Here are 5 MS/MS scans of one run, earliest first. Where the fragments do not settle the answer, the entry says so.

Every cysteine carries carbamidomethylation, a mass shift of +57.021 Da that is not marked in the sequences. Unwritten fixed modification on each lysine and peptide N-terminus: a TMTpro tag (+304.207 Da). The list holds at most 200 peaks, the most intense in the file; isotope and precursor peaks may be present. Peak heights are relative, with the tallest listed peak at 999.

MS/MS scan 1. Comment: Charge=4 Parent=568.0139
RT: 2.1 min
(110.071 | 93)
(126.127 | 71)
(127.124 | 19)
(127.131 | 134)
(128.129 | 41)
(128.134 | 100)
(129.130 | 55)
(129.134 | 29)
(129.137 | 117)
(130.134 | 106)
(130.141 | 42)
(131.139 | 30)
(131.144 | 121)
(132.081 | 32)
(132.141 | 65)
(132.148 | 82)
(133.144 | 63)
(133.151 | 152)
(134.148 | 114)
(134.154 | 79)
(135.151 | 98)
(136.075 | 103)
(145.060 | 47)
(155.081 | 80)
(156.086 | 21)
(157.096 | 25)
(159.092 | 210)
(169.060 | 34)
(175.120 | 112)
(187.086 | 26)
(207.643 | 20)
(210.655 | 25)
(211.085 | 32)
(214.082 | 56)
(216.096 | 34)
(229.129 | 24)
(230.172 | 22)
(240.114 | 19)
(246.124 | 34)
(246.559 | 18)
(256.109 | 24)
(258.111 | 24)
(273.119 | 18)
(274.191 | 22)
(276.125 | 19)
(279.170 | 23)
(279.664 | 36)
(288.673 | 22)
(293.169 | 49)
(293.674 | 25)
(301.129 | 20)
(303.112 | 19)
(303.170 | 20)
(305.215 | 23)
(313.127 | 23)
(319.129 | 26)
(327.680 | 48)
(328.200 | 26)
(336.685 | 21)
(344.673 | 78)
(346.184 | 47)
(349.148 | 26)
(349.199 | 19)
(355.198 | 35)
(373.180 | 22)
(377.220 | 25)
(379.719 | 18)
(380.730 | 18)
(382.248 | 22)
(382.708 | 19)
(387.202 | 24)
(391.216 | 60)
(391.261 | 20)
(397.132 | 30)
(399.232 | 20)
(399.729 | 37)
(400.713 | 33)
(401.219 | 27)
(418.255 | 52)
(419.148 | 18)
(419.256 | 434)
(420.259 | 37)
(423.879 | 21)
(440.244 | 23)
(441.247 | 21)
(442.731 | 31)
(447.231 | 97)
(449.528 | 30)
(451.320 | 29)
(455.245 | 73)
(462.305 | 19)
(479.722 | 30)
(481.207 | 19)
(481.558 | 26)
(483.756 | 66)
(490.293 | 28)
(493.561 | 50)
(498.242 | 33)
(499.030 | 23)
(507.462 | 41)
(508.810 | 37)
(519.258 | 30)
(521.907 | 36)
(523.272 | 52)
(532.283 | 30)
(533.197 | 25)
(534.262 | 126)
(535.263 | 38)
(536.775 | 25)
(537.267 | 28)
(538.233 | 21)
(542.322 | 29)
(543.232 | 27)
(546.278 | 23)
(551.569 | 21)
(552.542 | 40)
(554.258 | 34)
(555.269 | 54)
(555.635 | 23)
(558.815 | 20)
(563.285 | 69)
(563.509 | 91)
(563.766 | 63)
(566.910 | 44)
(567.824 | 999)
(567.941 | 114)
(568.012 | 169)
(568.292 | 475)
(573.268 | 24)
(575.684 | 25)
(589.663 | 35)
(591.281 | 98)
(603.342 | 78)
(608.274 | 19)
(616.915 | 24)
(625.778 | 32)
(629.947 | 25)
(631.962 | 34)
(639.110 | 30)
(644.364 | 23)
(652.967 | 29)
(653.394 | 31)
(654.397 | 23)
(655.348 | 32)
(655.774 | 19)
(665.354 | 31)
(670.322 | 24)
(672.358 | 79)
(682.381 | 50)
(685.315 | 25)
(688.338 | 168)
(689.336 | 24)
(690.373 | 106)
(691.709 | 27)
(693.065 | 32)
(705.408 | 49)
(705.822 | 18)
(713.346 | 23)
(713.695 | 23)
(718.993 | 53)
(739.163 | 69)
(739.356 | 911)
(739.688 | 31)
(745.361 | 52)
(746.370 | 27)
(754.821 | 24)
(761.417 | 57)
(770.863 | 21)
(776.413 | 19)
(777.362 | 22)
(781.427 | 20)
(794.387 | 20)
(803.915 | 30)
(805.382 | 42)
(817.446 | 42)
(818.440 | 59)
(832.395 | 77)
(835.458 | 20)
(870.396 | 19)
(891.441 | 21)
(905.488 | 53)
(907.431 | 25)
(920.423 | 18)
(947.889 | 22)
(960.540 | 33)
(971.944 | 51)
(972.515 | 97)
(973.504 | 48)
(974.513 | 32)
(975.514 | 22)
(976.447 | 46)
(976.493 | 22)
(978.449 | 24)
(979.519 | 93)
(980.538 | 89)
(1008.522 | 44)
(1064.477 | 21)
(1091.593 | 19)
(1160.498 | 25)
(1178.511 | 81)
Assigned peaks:
175.120  y1 +R
346.184  y3 +GN
447.231  y4 +T
534.262  y5 +S
591.281  y6 +G
688.338  y7 +P
344.673  y7^2
745.361  y8 +G
373.180  y8^2
832.395  y9 +S
976.447  y11 +GS
1178.511  y13 +N[Deamidated]S
754.821  y16^2 +GSW
419.256  b1 +N
603.342  b3 +PS
690.373  b4 +S
761.417  b5 +A
818.440  b6 +G
573.268  y6-H2O
670.322  y7-H2O
479.722  y11-H2O^2
1160.498  y13-H2O
672.358  b4-H2O
391.261  a1
563.509  parent-H2O^4
563.766  parent-NH3^4
216.096  int SAG
273.119  int TGN
159.092  W immonium
305.215  whole tag
126.127  reporter
127.124  reporter
127.131  reporter
128.129  reporter
128.134  reporter
129.130  reporter
129.134  reporter
129.137  reporter
130.134  reporter
130.141  reporter
131.139  reporter
131.144  reporter
132.141  reporter
132.148  reporter
133.144  reporter
133.151  reporter
134.148  reporter
134.154  reporter
135.151  reporter
420.259  b1 13C
535.263  y5 13C
689.336  y7 13C
746.370  y8 13C
Peptide: NPSSAGSWN[Deamidated]SGSSGPGSTGNR
Match confidence: fairly confident, 90%
Alternatives: none
Mods: deamidation on N9 | Calculated monoisotopic mass: 2268.0328 Da | Neutral mass: 2268.026 Da

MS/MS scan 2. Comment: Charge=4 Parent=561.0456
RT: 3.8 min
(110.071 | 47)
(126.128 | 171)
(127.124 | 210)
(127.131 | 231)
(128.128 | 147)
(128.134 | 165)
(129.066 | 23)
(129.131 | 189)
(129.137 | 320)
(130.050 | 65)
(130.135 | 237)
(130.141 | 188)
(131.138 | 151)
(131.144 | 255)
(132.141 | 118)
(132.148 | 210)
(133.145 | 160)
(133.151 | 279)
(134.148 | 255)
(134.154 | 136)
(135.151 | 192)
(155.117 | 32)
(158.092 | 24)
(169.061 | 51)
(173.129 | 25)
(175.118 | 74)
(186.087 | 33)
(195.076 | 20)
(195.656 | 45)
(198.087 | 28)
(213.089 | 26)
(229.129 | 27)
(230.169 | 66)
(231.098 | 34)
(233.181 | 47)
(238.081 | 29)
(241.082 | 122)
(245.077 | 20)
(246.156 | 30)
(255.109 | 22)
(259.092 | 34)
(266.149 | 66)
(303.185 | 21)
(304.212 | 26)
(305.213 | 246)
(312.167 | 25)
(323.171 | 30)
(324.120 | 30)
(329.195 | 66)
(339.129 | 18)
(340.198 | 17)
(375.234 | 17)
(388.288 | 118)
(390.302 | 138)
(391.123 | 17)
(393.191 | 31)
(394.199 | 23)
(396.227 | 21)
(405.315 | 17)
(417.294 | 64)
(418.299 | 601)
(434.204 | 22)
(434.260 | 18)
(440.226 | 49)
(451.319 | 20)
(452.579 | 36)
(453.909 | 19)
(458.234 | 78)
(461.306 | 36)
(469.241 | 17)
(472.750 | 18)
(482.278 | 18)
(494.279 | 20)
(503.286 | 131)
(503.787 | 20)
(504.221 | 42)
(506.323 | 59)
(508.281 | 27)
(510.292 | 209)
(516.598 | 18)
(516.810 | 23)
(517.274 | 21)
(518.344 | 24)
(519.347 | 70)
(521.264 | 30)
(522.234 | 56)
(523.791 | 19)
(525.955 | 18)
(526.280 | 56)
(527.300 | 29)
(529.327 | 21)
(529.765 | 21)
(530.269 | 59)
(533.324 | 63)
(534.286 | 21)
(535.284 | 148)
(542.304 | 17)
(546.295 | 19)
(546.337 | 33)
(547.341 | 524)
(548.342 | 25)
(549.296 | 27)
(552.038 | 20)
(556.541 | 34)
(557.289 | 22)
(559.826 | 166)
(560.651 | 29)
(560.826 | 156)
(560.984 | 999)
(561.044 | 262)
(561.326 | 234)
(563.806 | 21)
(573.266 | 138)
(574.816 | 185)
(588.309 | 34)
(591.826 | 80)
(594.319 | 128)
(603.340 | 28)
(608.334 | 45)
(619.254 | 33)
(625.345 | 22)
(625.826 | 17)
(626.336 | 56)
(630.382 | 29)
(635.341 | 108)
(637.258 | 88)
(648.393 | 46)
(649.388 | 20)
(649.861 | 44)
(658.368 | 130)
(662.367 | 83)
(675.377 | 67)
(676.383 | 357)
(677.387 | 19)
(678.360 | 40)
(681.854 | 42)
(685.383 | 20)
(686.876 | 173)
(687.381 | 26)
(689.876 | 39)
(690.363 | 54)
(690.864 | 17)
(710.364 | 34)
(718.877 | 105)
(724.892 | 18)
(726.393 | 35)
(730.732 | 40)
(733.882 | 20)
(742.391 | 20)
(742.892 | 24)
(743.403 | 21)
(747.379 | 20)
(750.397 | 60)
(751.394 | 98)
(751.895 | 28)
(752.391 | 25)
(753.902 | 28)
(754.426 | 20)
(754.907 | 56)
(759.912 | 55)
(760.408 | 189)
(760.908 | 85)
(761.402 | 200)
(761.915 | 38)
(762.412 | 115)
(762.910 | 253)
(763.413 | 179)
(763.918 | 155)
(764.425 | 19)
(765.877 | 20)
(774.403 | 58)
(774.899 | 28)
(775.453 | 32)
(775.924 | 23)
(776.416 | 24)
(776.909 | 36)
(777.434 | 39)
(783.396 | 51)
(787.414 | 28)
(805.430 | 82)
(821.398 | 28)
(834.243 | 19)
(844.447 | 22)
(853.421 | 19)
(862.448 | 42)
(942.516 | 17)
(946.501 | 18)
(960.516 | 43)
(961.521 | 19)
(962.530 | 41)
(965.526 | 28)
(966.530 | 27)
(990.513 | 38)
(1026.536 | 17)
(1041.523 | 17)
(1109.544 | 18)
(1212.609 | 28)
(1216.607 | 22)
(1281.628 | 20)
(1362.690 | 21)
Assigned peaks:
175.118  y1 +R
246.156  y2 +A
393.191  y3 +M[Oxidation]
522.234  y4 +E
637.258  y5 +D
535.284  y6^2 +K
591.826  y7^2 +L
626.336  y8^2 +S[Dehydrated]
690.363  y9^2 +Q
718.877  y10^2 +G
783.396  y11^2 +E
418.299  b1 +L
547.341  b2 +E
676.383  b3 +E
805.430  b4 +E
862.448  b5 +G
990.513  b6 +Q
158.092  y1-NH3
229.129  y2-NH3
329.195  y3-CH4SO
458.234  y4-CH4SO
504.221  y4-H2O
573.266  y5-CH4SO
619.254  y5-H2O
503.286  y6-CH4SO^2
526.280  y6-H2O^2
559.826  y7-CH4SO^2
1362.690  y9-NH3
681.854  y9-NH3^2
686.876  y10-CH4SO^2
710.364  y10-NH3^2
751.394  y11-CH4SO^2
774.403  y11-H2O^2
529.327  b2-H2O
658.368  b3-H2O
787.414  b4-H2O
844.447  b5-H2O
1041.523  b7-H2O
390.302  a1
519.347  a2
648.393  a3
777.434  a4
556.541  parent-H2O^4
561.044  parent^4
186.087  int GQ
198.087  int QS[Dehydrated]
231.098  int EE-CO
241.082  int EE-H2O
245.077  int DE
255.109  int GQS[Dehydrated]
259.092  int EE
305.213  whole tag
126.128  reporter
127.124  reporter
127.131  reporter
128.128  reporter
128.134  reporter
129.131  reporter
129.137  reporter
130.135  reporter
130.141  reporter
131.138  reporter
131.144  reporter
132.141  reporter
132.148  reporter
133.145  reporter
133.151  reporter
134.148  reporter
134.154  reporter
135.151  reporter
503.787  y6-CH4SO^2 13C
548.342  b2 13C
677.387  b3 13C
687.381  y10-CH4SO^2 13C
690.864  y9^2 13C
751.895  y11-CH4SO^2 13C
752.391  y11-CH4SO^2 13C2
774.899  y11-H2O^2 13C
Peptide: LEEEGQS[Dehydrated]LKDEM[Oxidation]AR
Match confidence: fairly confident, 90%
Alternatives: none
Mods: dehydration on S7 and oxidation on M12 | Calculated monoisotopic mass: 2240.1604 Da | Neutral mass: 2240.153 Da

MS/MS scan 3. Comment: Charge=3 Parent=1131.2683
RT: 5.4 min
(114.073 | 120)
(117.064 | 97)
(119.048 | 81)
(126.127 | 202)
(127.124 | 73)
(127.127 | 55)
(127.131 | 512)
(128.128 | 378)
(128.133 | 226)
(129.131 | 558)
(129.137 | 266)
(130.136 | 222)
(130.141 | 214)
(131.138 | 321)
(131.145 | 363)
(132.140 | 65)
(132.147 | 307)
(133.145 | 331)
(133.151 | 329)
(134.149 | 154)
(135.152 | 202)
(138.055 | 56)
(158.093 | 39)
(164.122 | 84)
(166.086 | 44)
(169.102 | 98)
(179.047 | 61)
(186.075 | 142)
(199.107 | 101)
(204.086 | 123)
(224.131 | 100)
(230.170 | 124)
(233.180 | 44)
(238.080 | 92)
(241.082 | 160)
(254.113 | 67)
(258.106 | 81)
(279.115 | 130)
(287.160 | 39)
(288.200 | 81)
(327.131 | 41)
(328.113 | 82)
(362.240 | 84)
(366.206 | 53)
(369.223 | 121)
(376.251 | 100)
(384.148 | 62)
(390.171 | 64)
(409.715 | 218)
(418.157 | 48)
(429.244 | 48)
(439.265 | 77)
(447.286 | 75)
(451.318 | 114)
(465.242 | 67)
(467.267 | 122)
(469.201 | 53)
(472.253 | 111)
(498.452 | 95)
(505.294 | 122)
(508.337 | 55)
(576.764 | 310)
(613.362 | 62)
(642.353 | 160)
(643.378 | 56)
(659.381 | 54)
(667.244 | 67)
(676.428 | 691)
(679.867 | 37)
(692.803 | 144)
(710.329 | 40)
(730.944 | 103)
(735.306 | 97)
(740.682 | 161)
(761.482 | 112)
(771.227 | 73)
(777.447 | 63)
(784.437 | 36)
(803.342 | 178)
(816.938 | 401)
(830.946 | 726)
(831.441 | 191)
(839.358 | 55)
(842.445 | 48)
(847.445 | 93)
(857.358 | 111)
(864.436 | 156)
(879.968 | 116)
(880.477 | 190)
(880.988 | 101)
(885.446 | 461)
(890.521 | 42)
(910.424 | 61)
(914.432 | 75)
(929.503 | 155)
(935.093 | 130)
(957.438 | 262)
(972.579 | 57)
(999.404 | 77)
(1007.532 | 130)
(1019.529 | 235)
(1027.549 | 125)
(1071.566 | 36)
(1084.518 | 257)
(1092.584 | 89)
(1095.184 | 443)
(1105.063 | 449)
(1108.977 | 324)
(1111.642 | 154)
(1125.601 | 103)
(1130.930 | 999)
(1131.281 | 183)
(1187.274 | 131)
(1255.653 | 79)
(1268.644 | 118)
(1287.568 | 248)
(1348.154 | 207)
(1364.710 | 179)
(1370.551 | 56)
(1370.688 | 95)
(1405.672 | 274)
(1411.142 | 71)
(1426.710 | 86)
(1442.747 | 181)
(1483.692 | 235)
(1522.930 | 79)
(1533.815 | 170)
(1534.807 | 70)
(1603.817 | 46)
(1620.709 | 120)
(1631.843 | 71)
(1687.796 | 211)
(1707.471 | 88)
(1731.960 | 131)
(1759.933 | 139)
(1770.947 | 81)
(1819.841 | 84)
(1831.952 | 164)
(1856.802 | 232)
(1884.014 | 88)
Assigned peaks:
451.318  y1 +K
508.337  y2 +G
676.428  y4 +PA
890.521  y6 +DV
1092.584  y8 +SD
1364.710  y11 +SGQ
1631.843  y14 +PGL
376.251  b1 +A
505.294  b2 +E
642.353  b3 +H
885.446  b5 +QD
659.381  b6^2 +K
830.946  b9^2 +VDE
1759.933  b10 +V
880.477  b10^2
1731.960  a10
1130.930  parent^3
126.127  reporter
127.124  reporter
127.127  reporter
127.131  reporter
128.128  reporter
128.133  reporter
129.131  reporter
129.137  reporter
130.136  reporter
130.141  reporter
131.138  reporter
131.145  reporter
132.140  reporter
132.147  reporter
133.145  reporter
133.151  reporter
134.149  reporter
135.152  reporter
831.441  b9^2 13C
Peptide: AEHQDKVDEVPGLSGQSDDVPAGK with an M+1 precursor
Match confidence: fairly confident, 90%
Alternatives: none
Mods: only the fixed ones | Calculated monoisotopic mass: 3389.7885 Da | Neutral mass: 3390.783 Da (M+1 peak)

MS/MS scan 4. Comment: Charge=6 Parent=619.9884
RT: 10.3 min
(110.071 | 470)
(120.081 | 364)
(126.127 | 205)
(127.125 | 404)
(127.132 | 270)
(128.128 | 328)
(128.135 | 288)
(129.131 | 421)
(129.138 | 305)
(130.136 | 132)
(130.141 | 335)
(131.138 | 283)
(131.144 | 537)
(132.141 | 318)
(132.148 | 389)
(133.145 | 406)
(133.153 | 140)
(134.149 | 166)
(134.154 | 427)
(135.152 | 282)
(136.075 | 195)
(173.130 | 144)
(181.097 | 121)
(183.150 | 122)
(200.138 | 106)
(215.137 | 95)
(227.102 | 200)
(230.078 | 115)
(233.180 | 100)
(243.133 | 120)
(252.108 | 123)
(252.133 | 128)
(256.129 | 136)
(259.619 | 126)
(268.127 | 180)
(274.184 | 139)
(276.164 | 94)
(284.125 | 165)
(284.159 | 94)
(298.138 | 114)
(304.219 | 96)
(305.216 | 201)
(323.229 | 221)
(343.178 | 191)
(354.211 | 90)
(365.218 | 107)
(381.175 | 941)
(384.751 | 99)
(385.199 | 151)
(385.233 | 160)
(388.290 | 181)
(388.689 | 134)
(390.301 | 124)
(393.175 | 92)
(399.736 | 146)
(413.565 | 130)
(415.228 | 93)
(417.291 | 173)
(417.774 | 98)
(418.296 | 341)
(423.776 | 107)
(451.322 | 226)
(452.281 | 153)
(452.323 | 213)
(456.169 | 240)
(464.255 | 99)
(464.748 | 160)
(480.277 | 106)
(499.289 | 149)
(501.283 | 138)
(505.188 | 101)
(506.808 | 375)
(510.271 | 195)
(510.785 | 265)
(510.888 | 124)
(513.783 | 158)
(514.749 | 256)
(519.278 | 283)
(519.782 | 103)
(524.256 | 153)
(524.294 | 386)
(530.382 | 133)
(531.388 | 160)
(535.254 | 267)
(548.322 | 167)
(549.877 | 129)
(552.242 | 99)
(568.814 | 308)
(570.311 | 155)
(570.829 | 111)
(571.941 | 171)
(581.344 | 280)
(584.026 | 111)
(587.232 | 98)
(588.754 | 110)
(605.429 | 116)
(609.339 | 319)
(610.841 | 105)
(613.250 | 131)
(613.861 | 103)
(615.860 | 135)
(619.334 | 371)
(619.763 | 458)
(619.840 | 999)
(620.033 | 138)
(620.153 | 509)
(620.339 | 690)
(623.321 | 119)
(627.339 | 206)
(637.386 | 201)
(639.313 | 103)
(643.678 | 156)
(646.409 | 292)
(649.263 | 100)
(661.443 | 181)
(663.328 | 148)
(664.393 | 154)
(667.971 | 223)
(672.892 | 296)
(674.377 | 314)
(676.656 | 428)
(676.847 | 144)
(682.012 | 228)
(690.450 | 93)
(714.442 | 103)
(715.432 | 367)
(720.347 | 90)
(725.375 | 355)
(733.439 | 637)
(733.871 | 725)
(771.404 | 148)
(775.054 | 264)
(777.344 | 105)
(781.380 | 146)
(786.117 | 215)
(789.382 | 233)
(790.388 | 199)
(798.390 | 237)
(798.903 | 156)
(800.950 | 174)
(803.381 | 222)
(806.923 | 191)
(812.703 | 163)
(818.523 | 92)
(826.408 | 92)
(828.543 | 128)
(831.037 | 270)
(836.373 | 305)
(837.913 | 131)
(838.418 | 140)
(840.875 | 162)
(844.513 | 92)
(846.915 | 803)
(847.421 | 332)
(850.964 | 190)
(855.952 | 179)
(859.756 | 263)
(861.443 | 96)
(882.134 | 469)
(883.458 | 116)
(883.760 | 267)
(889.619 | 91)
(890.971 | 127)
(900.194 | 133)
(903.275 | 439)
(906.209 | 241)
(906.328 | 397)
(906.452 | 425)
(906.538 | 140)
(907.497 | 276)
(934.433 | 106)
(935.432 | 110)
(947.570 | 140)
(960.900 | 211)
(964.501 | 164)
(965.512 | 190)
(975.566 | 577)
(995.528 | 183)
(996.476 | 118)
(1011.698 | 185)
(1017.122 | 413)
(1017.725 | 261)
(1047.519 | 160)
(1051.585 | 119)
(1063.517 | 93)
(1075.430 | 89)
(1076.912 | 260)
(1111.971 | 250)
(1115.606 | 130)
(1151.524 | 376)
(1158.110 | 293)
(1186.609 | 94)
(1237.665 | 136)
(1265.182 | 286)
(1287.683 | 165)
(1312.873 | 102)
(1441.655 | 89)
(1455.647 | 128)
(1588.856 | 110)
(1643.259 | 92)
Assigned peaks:
451.322  y1 +K
519.278  y6^2
568.814  y7^2 +V
1237.665  y8 +T
676.847  y9^2 +D
733.871  y10^2 +N
798.390  y11^2 +E
846.915  y12^2 +P
418.296  b1 +L
531.388  b2 +L
646.409  b3 +D
733.439  b4 +S
975.566  b6 +LE
510.271  y6-H2O^2
789.382  y11-H2O^2
837.913  y12-H2O^2
715.432  b4-H2O
1588.856  b13-H2O
390.301  a1
947.570  a6
252.133  int PPG
284.125  int PGE
381.175  int EPPG
456.169  int PEND
305.216  whole tag
126.127  reporter
127.125  reporter
127.132  reporter
128.128  reporter
128.135  reporter
129.131  reporter
129.138  reporter
130.136  reporter
130.141  reporter
131.138  reporter
131.144  reporter
132.141  reporter
132.148  reporter
133.145  reporter
133.153  reporter
134.149  reporter
134.154  reporter
135.152  reporter
519.782  y6^2 13C
838.418  y12-H2O^2 13C
847.421  y12^2 13C
Peptide: LLDSLEPPGEPGPSTNIPENDTVDGREEK with an M+1 precursor
Match confidence: fairly confident, 90%
Alternatives: none
Mods: only the fixed ones | Calculated monoisotopic mass: 3712.8929 Da | Neutral mass: 3713.887 Da (M+1 peak)

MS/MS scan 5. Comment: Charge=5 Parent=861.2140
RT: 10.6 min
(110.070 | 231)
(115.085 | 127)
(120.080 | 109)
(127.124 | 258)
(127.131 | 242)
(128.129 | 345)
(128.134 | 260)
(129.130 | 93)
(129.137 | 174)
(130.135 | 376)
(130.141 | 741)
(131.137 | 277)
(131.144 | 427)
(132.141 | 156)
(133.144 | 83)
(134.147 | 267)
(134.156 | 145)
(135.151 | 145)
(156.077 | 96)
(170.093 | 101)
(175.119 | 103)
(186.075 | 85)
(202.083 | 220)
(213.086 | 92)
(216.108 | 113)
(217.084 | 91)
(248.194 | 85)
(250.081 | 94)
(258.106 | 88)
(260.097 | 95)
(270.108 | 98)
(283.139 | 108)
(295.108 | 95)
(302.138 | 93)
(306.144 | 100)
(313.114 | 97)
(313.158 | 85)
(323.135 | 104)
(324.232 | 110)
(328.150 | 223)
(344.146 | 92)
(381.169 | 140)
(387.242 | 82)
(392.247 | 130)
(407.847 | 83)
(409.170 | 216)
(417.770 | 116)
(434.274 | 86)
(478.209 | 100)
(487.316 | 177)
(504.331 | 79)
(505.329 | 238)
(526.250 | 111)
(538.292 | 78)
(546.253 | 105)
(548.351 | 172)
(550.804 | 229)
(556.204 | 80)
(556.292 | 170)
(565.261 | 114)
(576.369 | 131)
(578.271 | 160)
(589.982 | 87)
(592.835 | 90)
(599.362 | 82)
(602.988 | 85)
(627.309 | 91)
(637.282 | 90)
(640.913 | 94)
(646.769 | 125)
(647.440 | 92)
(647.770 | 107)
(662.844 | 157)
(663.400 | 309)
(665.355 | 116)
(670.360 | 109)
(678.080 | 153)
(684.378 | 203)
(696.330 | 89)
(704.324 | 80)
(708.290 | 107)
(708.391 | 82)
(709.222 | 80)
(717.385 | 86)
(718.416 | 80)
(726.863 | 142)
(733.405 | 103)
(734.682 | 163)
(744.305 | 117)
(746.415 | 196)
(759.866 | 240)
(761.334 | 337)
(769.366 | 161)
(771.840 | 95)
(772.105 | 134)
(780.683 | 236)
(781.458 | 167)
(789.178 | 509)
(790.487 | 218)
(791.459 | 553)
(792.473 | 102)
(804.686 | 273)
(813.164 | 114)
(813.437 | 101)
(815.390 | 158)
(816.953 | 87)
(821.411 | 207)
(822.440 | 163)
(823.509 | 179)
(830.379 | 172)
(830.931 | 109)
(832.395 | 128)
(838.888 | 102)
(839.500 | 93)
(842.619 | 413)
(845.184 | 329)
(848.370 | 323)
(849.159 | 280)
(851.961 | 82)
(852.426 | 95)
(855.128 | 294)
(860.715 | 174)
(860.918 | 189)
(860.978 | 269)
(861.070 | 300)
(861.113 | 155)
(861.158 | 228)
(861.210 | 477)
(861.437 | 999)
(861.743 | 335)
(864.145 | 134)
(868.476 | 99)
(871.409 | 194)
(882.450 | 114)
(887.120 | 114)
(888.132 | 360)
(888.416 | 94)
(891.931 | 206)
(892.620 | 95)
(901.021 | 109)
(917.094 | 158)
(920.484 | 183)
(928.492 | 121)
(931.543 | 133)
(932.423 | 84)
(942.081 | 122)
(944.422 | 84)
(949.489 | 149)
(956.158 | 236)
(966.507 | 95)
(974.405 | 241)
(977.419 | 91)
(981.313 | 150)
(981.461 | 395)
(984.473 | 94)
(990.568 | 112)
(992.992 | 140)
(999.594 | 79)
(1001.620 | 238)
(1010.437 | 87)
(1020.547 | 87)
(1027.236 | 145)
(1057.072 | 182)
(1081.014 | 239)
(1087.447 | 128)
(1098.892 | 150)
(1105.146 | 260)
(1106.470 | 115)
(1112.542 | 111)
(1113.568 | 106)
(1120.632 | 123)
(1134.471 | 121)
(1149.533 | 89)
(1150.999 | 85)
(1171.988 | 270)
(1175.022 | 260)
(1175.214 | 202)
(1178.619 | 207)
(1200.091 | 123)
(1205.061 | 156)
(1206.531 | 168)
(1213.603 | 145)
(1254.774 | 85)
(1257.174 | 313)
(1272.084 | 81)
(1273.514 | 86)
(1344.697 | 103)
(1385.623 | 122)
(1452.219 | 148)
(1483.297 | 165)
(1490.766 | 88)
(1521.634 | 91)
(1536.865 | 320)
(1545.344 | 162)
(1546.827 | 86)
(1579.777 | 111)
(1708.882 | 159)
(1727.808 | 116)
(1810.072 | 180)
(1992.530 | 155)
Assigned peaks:
175.119  y1 +R
761.334  y7
381.169  y7^2
848.370  y8 +S
977.419  y9 +E
392.247  b1 +S
505.329  b2 +L
576.369  b3 +A
663.400  b4 +S
791.459  b5 +Q
744.305  y7-NH3
1087.447  y11-H2O
1273.514  y13-H2O
1521.634  y15-H2O
487.316  b2-H2O
120.080  F immonium
127.124  reporter
127.131  reporter
128.129  reporter
128.134  reporter
129.130  reporter
129.137  reporter
130.135  reporter
130.141  reporter
131.137  reporter
131.144  reporter
132.141  reporter
133.144  reporter
134.147  reporter
134.156  reporter
135.151  reporter
Peptide: SLASQPTELNSEVLEQSQQSTSLTFGEGAESPGGQSCR with an M+1 precursor
Match confidence: tentative, 60%
Alternatives: none of these (tentative, 40%)
Neutral mass: 4301.034 Da (M+1 peak)

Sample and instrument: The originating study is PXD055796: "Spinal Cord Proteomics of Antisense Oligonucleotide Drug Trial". The sample analysed here came from Homo sapiens. Conditions of this sample: run type: fraction series; material: spinal cord tissue; extract: high-pH reversed-phase peptide fraction; fraction: 54. Protease used: trypsin. The peptide ions were fragmented by HCD; the mass spectrometer was Orbitrap Astral.